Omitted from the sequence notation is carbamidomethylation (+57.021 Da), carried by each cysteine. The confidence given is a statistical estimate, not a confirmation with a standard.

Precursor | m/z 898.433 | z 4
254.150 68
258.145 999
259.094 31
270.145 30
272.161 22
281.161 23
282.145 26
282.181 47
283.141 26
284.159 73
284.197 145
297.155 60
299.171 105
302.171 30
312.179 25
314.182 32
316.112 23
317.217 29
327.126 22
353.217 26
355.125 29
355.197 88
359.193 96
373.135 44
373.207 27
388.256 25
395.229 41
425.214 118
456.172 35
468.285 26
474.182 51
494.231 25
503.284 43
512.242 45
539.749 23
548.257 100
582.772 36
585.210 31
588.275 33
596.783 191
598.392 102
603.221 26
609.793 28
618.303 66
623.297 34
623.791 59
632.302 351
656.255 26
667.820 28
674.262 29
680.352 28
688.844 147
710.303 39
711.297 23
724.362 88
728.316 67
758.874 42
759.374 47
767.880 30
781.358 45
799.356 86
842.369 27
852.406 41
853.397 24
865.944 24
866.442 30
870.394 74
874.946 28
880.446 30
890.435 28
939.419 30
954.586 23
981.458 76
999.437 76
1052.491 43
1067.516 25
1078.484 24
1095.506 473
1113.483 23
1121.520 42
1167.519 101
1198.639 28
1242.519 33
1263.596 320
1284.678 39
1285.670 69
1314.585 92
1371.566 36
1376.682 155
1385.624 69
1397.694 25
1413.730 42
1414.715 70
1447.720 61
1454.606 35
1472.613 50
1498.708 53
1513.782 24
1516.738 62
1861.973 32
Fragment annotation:
internal VTA-H2O 254.15
b3 258.15
internal EE 259.09
internal TPA 270.15
internal VTA 272.16
internal PAI 282.18
internal NPA 283.14
internal SIT-H2O 284.16
internal PAGA 297.16
internal SIT 302.17
internal GEE 316.11
internal PAIA 353.22
y4 359.19
internal EGGE 373.14
internal ASIT 373.21
internal PAGAQ 425.21
internal DENP 456.17
b11-NH3²⁺ 539.75
b11²⁺ 548.26
b12-NH3²⁺ 588.28
b12²⁺ 596.78
b13-H2O²⁺ 623.30
b13-NH3²⁺ 623.79
b13²⁺ 632.30
b14²⁺ 688.84
b15²⁺ 724.36
b16-H2O²⁺ 758.87
b16-H2O²⁺ iso1 759.37
b16²⁺ 767.88
b18-H2O²⁺ 865.94
b18-H2O²⁺ iso1 866.44
b18²⁺ 874.95
b10 981.46
a11 1067.52
b11-NH3 1078.48
b11 1095.51
b13 1263.60
b14 1376.68
b15 1447.72
b16-H2O 1516.74
b19 1861.97
Match: GVTAITHGDENPAIASITLPAGAQSSEAAEGGEETPAA - strong
Modified residues: none | Intensity explained: 61% | Bond coverage: 11 of 37 | Species: Cupriavidus metallidurans | Observed mass: 3589.703 Da | Residues the ladder does not order: G1-T3, A4-E10, I17-T18, P20-E34, T35-A38

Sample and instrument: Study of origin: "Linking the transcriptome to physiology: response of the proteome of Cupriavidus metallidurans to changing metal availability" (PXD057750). Origin (species): Cupriavidus metallidurans CH34. Protein digestion was performed with trypsin. Tandem mass spectra were obtained on Orbitrap Exploris 480 by means of HCD fragmentation.